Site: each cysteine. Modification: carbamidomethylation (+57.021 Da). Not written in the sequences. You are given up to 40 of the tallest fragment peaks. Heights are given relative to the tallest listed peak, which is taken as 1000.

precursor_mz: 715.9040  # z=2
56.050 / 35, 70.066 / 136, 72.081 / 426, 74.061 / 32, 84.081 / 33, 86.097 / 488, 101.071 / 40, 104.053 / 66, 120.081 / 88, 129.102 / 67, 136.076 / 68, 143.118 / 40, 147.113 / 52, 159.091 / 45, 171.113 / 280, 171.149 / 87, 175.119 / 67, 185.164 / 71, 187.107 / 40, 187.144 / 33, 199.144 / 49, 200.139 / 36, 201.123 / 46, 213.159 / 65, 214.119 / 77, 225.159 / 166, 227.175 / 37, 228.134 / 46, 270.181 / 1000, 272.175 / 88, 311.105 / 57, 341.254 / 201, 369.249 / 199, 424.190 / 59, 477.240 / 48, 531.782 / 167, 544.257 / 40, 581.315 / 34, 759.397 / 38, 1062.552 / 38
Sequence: VAVVPSVQLAYER
Posterior probability: 0.90
Error: +0.4 ppm | Explained intensity: 73% | Bond coverage: 4 of 12 | Species: Cryptococcus neoformans | Residues the ladder does not order: V1-A2, P5-E12
Marked peaks:
56.050 / 35 (unknown), 70.066 / 136 (imm. P), 72.081 / 426 (imm. V), 74.061 / 32 (unknown), 84.081 / 33 (unknown), 86.097 / 488 (imm. L/I), 101.071 / 40 (imm. Q), 104.053 / 66 (unknown), 120.081 / 88 (unknown), 129.102 / 67 (unknown), 136.076 / 68 (imm. Y), 143.118 / 40 (a2), 147.113 / 52 (unknown), 159.091 / 45 (unknown), 171.113 / 280 (b2), 171.149 / 87 (int VV-CO), 175.119 / 67 (y1), 185.164 / 71 (unknown), 187.107 / 40 (int SV), 187.144 / 33 (unknown), 199.144 / 49 (int VV), 200.139 / 36 (int VQ-CO), 201.123 / 46 (unknown), 213.159 / 65 (unknown), 214.119 / 77 (unknown), 225.159 / 166 (unknown), 227.175 / 37 (unknown), 228.134 / 46 (int VQ), 270.181 / 1000 (b3), 272.175 / 88 (unknown), 311.105 / 57 (unknown), 341.254 / 201 (a4), 369.249 / 199 (b4), 424.190 / 59 (unknown), 477.240 / 48 (unknown), 531.782 / 167 (y9(2+)), 544.257 / 40 (unknown), 581.315 / 34 (y10(2+)), 759.397 / 38 (unknown), 1062.552 / 38 (y9)

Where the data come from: In terms of species, the sample is from Cryptococcus neoformans VNI. Recorded for this sample: strain: clinical isolate 2807 (VNI); material: cytoplasmic protein extract of yeast cells; medium: minimal medium. Proteolysis was carried out with trypsin. MS/MS acquired on Q Exactive HF.